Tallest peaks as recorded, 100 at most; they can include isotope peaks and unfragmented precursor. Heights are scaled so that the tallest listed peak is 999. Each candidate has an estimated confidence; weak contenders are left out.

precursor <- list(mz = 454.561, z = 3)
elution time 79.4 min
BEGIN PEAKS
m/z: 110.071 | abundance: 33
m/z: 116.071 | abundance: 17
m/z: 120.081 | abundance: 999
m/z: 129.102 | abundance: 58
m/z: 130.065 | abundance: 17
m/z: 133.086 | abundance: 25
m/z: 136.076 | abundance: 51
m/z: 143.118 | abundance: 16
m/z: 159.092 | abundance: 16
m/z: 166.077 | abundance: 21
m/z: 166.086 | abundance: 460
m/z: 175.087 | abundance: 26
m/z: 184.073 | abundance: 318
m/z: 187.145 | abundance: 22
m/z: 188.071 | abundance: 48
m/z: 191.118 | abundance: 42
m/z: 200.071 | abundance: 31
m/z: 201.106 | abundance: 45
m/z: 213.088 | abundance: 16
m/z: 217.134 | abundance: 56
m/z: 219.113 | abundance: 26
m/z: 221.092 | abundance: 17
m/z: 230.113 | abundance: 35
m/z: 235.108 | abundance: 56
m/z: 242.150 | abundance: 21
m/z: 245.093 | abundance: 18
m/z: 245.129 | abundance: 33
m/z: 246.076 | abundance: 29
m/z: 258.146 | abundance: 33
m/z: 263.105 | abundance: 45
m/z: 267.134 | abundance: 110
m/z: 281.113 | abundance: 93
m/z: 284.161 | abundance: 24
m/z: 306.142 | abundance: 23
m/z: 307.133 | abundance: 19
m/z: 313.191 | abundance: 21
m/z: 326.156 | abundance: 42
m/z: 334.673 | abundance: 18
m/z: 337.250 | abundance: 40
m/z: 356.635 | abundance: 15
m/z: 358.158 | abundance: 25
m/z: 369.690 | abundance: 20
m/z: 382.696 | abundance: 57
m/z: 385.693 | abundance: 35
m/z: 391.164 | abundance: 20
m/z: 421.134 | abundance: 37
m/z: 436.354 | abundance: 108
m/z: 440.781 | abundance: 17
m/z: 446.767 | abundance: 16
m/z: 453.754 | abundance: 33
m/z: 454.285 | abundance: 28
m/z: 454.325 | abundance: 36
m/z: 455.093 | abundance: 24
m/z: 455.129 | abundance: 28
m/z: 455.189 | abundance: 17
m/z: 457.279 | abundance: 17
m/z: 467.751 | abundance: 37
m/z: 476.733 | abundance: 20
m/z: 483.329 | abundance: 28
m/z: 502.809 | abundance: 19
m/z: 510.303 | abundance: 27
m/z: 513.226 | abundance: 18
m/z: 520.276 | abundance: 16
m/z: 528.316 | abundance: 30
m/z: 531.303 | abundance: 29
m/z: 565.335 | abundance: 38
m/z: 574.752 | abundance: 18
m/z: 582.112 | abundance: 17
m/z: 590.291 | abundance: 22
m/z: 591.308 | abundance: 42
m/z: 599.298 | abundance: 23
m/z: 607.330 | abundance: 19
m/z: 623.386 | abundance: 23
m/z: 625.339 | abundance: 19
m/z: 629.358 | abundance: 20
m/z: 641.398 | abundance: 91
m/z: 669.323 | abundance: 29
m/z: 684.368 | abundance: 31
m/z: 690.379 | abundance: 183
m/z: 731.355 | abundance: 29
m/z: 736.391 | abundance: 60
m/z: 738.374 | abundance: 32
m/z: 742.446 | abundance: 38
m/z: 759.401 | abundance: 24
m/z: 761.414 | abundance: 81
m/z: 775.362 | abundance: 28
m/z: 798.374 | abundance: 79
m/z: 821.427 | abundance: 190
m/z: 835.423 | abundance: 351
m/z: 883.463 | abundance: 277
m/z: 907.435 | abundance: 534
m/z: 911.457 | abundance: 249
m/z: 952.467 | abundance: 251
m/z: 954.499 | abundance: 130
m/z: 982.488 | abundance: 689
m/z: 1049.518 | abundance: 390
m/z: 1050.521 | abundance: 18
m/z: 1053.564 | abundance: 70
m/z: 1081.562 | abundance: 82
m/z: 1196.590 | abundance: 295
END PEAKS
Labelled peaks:
110.07: imm H
120.08: imm F
166.09: y1
217.13: a2
245.13: b2
263.11: y2-H2O
281.11: y2
358.16: b3-H2O
513.23: b4
590.29: b10-NH3++
669.32: b5
798.37: b6
883.46: a7
911.46: b7
954.50: a8
982.49: b8
1053.56: a9
1081.56: b9
1196.59: b10
Top candidate: FPMHREIAVDF
Chance of being right: 99%
Runners-up: none in contention
Formula: C63H92N16O16S
Bonds covered: 8 of 10
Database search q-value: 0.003
Order not shown by the fragments: F1-P2, M3-H4

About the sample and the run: The sample material stems from Homo sapiens. Experimental condition: material: primary tumor tissue (colon); clinical group: colorectal adenocarcinoma; extract: HLA class I peptides (W6/32 immunoprecipitation). The analysis was done without digesting the sample with a protease. Acquisition instrument: Orbitrap Ascend.